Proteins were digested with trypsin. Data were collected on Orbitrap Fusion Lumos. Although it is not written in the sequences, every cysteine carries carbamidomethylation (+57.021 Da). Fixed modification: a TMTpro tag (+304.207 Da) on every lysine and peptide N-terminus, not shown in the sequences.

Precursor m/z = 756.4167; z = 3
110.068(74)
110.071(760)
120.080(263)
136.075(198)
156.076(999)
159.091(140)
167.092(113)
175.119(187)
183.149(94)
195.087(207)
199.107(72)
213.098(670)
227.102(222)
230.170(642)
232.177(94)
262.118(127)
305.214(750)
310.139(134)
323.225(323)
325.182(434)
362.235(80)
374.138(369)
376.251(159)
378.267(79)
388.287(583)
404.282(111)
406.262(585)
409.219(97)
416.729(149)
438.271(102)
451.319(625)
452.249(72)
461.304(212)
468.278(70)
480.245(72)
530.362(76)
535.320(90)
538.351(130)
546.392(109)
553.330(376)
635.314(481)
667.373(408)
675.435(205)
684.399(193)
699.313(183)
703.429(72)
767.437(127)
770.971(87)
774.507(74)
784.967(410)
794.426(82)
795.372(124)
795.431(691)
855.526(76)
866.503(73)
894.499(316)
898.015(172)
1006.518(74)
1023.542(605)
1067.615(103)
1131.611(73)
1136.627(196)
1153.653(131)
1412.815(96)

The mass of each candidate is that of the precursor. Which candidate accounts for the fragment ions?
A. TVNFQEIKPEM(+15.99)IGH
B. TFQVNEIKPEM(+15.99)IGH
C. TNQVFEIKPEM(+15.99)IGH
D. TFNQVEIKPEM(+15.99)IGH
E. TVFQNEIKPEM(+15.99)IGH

D

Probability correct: 0.98
Peaks accounted for: Imm-H = 110.071; Imm-F = 120.080; y1 = 156.076; y2-H2O = 195.087; int(PE-CO) = 199.107; y2 = 213.098; int(PE) = 227.102; int(FN) = 262.118; whole tag = 305.214; int(PEM(+15.99)) = 374.138; a1 = 378.267; b1 = 406.262; y4-CH4SO = 409.219; int(KP) = 530.362; b2-H2O = 535.320; int(IK) = 546.392; b2 = 553.330; y6-CH4SO = 635.314; b3 = 667.373; int(EIK) = 675.435; y6 = 699.313; a4 = 767.437; int(VEIK) = 774.507; b8++ = 784.967; b4 = 795.431; a5 = 866.503; b5 = 894.499; b10++ = 898.015; b6-NH3 = 1006.518; b6 = 1023.542; y7-CH4SO = 1067.615; y7 = 1131.611; b7 = 1136.627